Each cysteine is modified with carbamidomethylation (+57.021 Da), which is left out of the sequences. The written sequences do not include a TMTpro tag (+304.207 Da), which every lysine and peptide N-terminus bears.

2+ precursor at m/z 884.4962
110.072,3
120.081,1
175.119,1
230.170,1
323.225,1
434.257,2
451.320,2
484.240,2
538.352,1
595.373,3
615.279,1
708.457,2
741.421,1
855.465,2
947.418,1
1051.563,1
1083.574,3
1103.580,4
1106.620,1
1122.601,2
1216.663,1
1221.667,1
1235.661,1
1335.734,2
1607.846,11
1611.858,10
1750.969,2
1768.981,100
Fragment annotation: 175.119 [y1]; 1106.620 [y10]; 1235.661 [y11]; 434.257 [b1]; 1051.563 [b6]; 1122.601 [b7]; 1221.667 [b8]; 120.081 [immonium F]
Likeliest peptide: EVEFLEAVTSALR
Certainty: probable
Modified residues: only the fixed ones
Precursor error: +2.2 ppm
Explained intensity: 6%
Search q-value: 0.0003
Protein: HEAT repeat-containing protein 3 (HEATR3, A0A9F5J3D7)
Protein positions: 440-452
Stretches of unproven order: F4-E6, T9-L12

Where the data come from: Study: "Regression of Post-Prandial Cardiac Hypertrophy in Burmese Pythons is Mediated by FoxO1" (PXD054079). Source organism: Python bivittatus. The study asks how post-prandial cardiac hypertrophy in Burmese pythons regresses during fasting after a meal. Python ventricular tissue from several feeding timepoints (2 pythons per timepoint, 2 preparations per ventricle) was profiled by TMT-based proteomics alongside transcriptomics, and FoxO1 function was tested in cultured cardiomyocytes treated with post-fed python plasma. The sample: material: heart ventricle tissue; mixed: pooled feeding timepoints (TMT multiplex). enzyme=trypsin. Which instrument? Q Exactive HF-X. Processing: isotope clusters collapsed and converted to charge 1; other peaks left as measured.